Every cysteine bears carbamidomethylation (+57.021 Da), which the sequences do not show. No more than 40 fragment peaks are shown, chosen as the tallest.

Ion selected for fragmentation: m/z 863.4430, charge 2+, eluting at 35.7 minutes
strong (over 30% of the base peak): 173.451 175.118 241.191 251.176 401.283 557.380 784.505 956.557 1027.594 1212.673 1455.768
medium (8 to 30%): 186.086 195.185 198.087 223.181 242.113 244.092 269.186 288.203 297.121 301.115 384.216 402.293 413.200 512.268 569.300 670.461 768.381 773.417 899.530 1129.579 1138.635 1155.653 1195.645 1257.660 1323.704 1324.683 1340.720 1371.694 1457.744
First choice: (+26)-TNINGAENIVEAAIDR, probability 0.35
Peak assignments: 175.118 is y1; 242.113 is b2; 773.417 is y7; 1129.579 is y10; 1257.660 is y12; 1371.694 is y13

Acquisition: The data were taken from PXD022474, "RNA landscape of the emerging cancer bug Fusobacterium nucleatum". The sample comes from Fusobacterium nucleatum subsp. nucleatum ATCC 23726. Conditions of this sample: strain: ATCC 23726. The peptides result from digestion with trypsin. Instrument and fragmentation method: Orbitrap Fusion, HCD.